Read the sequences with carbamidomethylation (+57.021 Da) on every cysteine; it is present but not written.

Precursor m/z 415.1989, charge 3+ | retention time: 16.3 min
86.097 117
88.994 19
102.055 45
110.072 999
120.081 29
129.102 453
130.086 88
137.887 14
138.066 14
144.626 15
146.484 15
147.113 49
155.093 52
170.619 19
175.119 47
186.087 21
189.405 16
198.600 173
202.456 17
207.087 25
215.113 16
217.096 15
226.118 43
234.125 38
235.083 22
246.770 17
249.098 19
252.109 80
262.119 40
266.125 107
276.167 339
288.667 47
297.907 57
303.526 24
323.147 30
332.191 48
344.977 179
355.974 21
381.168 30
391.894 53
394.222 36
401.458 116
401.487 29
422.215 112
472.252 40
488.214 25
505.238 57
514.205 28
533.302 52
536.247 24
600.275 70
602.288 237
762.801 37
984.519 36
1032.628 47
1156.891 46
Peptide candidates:
- HNFDKPNDTR (99%)
Chemical formula: C52H78N18O18
Calculated monoisotopic mass: 1242.5741 Da
Explained intensity: 44%
Cleavages seen: 6 of 9
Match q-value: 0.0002
Protein's organism: Schistosoma mansoni
Measured neutral mass: 1242.575 Da
Order not fixed by the main ion series: H1-N2, F3-D4, N7-D8
Peaks accounted for: 110.072: imm H; 120.081: imm F; 175.119: y1; 234.125: NF-CO internal; 235.083: b2-NH3; 252.109: b2; 262.119: NF internal; 276.167: y2; 381.168: b3-H2O; 488.214: y4-NH3; 505.238: y4; 514.205: b4; 602.288: y5

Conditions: Taxon: Schistosoma mansoni. Sample conditions: material: esophageal fragment; time: adult, 45 days after mouse infection. The proteins underwent trypsin digestion.